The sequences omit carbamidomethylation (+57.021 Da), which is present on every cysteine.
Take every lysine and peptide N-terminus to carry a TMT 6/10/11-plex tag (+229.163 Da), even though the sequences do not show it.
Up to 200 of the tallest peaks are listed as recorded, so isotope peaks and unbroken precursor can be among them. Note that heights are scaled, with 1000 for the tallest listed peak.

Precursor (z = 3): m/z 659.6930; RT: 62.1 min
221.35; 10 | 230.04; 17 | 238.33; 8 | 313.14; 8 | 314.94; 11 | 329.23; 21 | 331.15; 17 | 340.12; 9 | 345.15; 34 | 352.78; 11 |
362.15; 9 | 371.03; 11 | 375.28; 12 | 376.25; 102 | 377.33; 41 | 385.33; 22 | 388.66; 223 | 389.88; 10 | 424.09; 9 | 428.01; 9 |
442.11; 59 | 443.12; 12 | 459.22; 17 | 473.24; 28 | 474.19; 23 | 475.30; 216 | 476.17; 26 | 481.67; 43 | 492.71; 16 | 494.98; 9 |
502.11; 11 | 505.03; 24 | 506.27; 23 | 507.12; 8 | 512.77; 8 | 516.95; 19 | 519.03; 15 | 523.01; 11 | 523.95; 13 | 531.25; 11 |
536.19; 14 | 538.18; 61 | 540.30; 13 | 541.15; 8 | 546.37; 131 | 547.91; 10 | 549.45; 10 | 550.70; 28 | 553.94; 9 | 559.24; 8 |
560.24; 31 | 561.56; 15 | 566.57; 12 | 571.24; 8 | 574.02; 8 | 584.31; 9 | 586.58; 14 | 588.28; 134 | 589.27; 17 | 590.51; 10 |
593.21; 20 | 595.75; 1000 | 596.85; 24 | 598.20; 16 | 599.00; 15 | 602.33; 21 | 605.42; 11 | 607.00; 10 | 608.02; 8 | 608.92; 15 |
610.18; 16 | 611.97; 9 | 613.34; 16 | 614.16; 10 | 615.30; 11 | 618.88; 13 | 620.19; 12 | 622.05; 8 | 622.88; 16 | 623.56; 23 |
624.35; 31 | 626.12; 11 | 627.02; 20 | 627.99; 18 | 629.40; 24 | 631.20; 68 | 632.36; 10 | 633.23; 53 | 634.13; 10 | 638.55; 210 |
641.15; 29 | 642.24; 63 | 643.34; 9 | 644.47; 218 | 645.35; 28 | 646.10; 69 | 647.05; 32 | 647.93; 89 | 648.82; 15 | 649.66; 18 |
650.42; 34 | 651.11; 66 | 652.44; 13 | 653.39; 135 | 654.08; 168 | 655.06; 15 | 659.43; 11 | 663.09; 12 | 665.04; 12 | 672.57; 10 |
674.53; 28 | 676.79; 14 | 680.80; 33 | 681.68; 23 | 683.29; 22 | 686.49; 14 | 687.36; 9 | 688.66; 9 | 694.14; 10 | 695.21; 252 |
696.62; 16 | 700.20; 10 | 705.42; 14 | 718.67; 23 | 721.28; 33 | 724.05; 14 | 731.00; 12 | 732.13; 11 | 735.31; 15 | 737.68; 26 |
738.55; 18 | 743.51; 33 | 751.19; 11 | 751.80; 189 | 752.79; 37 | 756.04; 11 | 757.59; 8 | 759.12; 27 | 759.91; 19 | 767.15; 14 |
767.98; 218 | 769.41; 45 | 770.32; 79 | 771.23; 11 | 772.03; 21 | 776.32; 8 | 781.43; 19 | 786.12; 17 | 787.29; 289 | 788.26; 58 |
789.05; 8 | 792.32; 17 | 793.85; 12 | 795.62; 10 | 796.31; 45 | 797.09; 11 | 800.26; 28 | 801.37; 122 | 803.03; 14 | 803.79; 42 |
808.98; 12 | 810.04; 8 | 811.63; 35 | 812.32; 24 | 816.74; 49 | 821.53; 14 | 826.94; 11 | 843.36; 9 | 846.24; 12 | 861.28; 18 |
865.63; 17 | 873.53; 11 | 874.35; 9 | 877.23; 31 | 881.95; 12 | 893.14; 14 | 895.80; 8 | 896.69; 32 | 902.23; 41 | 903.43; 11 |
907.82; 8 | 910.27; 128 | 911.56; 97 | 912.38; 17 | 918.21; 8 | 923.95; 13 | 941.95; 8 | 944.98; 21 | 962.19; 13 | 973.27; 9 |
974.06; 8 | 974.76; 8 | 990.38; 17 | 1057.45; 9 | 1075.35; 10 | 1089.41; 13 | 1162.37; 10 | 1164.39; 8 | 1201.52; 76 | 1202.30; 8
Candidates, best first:
  DRCDWIDQAIVK	firm, 99%
Mods: only the fixed ones | Molecular formula: C81[13C]8H143N21[15N]2O25S | Calculated mass: 1976.0555 Da | Mass error: +0.8 ppm | Intensity explained: 40% | Bond coverage: 7 of 11 | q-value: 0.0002 | Protein match: Dystonin (Dst, Q91ZU6) | Taxon: Mus musculus | Order not shown by the fragments: R2-D4, W5-I6, Q8-A9
Interpreted peaks:
345.15,b1
376.25,y1
388.66,b4^2
473.24,a2
475.30,y2
476.17,y2+i
538.18,b6^2
588.28,y3
589.27,y3+i
595.75,b7^2
633.23,a3
695.21,b9^2
751.80,b10^2
769.41,y5-H2O
787.29,y5
788.26,y5+i
801.37,b11^2
1201.52,y8

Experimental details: This sample is of Mus musculus origin. Digestion: trypsin. The fragmentation method was CID. Low-resolution MS/MS; allow 0.5 m/z on fragment masses.